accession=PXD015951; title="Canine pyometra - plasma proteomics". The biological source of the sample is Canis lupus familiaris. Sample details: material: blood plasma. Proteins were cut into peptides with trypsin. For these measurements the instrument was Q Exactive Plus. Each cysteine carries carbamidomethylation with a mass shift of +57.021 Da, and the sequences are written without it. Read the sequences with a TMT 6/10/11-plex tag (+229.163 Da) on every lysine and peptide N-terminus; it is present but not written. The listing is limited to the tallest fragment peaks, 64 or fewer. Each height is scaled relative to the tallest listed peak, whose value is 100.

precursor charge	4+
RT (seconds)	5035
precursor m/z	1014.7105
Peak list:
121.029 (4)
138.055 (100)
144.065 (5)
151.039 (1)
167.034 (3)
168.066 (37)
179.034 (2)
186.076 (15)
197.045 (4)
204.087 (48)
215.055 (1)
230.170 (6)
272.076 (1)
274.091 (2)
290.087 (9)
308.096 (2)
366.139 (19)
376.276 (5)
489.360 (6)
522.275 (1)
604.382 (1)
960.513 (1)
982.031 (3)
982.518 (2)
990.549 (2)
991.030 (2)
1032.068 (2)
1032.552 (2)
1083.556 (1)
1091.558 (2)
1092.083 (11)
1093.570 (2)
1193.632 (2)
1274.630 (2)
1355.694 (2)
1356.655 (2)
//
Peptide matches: {"YEN[Glycan:HexNAc4Hex4NeuGc2]LSAINNQDIK at M+1": "strong"}
Chemical formula: C159[13C]8H270N26[15N]2O86; Backbone bonds with an ion: 5 of 12; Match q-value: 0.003; Order taken from the database: Y1-E2, N3-I7, N8-Q10
Labelled peaks:
  138.055 HexNAc fragment
  144.065 HexNAc fragment
  168.066 HexNAc-2H2O
  186.076 HexNAc-H2O
  204.087 HexNAc
  230.170 cleaved tag
  290.087 NeuGc-H2O
  308.096 NeuGc
  366.139 HexHexNAc
  376.276 y1+
  489.360 y2+
  522.275 b2+
  604.382 y3+
  960.513 y6+
  990.549 Y0++
  1092.083 Y1++
  1193.632 Y2++
  1274.630 Y3++
  1355.694 Y4++